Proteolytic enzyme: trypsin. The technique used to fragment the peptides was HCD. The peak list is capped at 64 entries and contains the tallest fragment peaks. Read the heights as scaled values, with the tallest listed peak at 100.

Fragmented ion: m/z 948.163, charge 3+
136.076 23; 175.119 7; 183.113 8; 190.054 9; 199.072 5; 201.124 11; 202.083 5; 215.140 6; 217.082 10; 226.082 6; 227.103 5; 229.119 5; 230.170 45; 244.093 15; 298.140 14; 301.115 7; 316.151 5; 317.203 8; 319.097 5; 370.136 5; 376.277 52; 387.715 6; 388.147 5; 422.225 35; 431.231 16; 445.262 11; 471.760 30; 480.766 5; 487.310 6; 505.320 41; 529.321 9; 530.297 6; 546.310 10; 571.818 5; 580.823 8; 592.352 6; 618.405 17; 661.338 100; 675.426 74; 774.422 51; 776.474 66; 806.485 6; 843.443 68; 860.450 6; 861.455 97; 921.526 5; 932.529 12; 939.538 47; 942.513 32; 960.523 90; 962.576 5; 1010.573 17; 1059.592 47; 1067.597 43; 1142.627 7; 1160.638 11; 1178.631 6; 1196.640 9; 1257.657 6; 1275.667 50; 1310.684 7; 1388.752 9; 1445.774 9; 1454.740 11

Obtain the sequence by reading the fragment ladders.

In neutral form, the 3+ precursor at m/z 948.163 has a mass of 2841.467 Da.

Start at 19.018 (water plus a proton) and follow the y series from the C-terminus:
y1 376.277: +357.259 = K(+229.16)
y2 505.320: +129.043 = E
y3 618.405: +113.085 = L/I
y4 675.426: +57.021 = G
y5 776.474: +101.048 = T
y6 939.538: +163.064 = Y
y7 1010.573: +71.035 = A
y8 1067.597: +57.024 = G
y9 1196.640: +129.043 = E
y10 1310.684: +114.044 = N
y12 1454.740: +144.056 = possibly G + S (order not shown)
Difference between MH+ and the last y ion: 1387.73 = a stretch of undetermined residues

Here is the b series, read from the N-terminus and starting from a proton (1.007):
b1 317.203: +316.196 = S with the terminal +229.16
b2 445.262: +128.059 = Q
b3 546.310: +101.048 = T
b4 661.338: +115.028 = D
b5 774.422: +113.084 = L/I
b6 861.455: +87.033 = S
b7 960.523: +99.068 = V
b8 1059.592: +99.069 = V
b9 1160.638: +101.046 = T
b10 1275.667: +115.029 = D
b11 1388.752: +113.085 = L/I
b12 1445.774: +57.022 = G

Given the precursor mass, the b ion at 1445.774 and the y ion at 1310.684 break bonds that are 87.02 apart: S

Assigned peptide [+229.1629]-SQTDISVVTDLGSNEGAYTGLEK[+229.1629], theoretical mass 2841.465 Da. Note that the steps do not separate L from I.

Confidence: very strong
Peak assignments: imm. Y = 136.08, internal IS-H2O = 183.11, internal TD-H2O = 199.07, internal IS = 201.12, internal SN = 202.08, internal TD = 217.08, internal NE-H2O = 226.08, internal DI = 229.12, whole tag = 230.17, internal NE = 244.09, internal DIS-H2O = 298.14, internal NEG = 301.12, internal DIS = 316.15, b1+ = 317.20, y1+ = 376.28, internal GSNE = 388.15, b2+ = 445.26, y2-H2O+ = 487.31, y2+ = 505.32, b3+ = 546.31, y3+ = 618.41, b4+ = 661.34, y4+ = 675.43, b5+ = 774.42, y5+ = 776.47, b6-H2O+ = 843.44, b6+ = 861.46, y6-H2O+ = 921.53, a7+ = 932.53, y6+ = 939.54, b7-H2O+ = 942.51, b7+ = 960.52, y7+ = 1010.57, b8+ = 1059.59, y8+ = 1067.60, b9-H2O+ = 1142.63, b9+ = 1160.64, y9-H2O+ = 1178.63, y9+ = 1196.64, b10-H2O+ = 1257.66, b10+ = 1275.67, y10+ = 1310.68, b11+ = 1388.75, b12+ = 1445.77, y12+ = 1454.74